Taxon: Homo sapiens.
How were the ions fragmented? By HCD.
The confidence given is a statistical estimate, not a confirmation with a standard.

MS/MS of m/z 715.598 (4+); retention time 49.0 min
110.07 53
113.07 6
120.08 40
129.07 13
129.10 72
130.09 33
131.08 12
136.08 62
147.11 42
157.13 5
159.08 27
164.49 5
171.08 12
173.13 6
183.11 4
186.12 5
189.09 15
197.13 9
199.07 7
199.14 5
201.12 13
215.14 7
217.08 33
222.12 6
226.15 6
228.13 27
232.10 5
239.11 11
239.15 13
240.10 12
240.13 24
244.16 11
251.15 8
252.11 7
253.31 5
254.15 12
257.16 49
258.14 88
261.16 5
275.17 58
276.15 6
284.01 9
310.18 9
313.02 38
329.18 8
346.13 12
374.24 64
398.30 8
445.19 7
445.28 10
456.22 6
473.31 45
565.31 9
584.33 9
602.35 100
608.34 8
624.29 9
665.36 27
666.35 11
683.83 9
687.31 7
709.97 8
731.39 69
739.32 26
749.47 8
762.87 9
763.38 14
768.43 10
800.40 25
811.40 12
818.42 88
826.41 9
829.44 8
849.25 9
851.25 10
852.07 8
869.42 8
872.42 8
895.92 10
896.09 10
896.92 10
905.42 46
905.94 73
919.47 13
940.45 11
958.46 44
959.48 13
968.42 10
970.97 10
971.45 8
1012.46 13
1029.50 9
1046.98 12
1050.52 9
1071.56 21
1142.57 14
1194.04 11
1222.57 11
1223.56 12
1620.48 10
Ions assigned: y1 = 147.11, y2 = 275.17, y3 = 374.24, y4 = 473.31, y5 = 602.35, y6 = 731.39, y7 = 818.42, y8 = 919.47, y9 = 1050.52, y11 = 1222.57, b2 = 159.08, b4 = 329.18, b6 = 565.31, b7 = 666.35, b8 = 829.44, b9 = 958.46, b10 = 1071.56, b11 = 1142.57, b14²⁺ = 762.87, b17²⁺ = 905.42, b18²⁺ = 970.97, b22²⁺ = 1194.04, y1-H2O = 129.10, y1-NH3 = 130.09, y2-H2O = 257.16, y2-NH3 = 258.14, y5-H2O = 584.33, b3-H2O = 254.15, b8-H2O = 811.40, b9-H2O = 940.45, b17-NH3²⁺ = 896.92, b19-H2O²⁺ = 1012.46, a2 = 131.08, a3 = 244.16, int TS-H2O = 171.08, int SL-CO = 173.13, int SL-H2O = 183.11, int TS = 189.09, int SE-H2O = 199.07, int VV = 199.14, int SL = 201.12, int SE = 217.08, int VQ = 228.13, int HT = 239.11, int HL = 251.15, int NH = 252.11, int SEE = 346.13, int SEEV = 445.19, imm. H = 110.07, imm. Y = 136.08
Peptide candidates:
1) ASLGVHTYELAMNHLGDMTSEEVVQK 99%
Explained intensity: 68%
Bonds covered: 19 of 25
Protein's organism: Homo sapiens
Order not fixed by the main ion series: A1-S2, L3-G4, V5-H6, M12-H14, G16-D17